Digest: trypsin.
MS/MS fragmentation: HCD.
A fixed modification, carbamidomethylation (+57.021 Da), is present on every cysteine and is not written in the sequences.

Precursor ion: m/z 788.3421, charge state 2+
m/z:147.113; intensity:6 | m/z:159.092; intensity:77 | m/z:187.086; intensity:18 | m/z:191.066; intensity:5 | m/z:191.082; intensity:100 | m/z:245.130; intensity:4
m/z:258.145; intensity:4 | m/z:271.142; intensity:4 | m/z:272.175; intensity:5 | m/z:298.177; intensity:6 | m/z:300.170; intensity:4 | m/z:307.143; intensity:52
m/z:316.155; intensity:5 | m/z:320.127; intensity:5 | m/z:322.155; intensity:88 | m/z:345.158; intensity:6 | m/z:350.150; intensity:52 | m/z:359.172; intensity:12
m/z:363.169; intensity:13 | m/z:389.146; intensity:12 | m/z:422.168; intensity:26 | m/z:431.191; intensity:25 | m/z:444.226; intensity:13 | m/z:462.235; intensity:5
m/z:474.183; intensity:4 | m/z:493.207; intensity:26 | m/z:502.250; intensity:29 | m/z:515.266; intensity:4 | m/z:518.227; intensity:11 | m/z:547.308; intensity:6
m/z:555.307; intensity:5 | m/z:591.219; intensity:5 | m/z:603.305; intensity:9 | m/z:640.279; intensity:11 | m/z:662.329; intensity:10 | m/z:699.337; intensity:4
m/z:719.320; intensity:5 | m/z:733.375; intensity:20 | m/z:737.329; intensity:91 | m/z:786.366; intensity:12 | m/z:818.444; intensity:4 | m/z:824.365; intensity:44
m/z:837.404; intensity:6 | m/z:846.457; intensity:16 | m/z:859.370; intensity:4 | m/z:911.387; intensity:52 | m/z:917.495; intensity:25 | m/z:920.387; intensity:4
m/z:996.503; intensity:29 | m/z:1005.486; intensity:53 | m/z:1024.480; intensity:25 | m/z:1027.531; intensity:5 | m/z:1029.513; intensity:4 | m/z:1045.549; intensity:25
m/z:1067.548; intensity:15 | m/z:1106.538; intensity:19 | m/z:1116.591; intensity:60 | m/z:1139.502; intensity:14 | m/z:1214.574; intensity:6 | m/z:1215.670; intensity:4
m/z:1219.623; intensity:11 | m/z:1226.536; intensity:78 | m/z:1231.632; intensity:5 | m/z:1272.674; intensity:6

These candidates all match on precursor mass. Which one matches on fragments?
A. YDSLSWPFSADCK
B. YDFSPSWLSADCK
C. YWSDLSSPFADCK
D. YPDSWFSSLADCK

Pick C, YWSDLSSPFADCK.

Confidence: very high
Annotated peaks: y1 +K 147.113, y2 +C 307.143, y3 +D 422.168, y4 +A 493.207, y5 +F 640.279, y6 +P 737.329, y7 +S 824.365, y8 +S 911.387, y9 +L 1024.480, y10 +D 1139.502, y11 +S 1226.536, b2 +YW 350.150, y6-H2O 719.320, a2 322.155, int PF 245.130, int WSD 389.146, int PFAD 431.191, int PFADC 591.219, Imm-W 159.092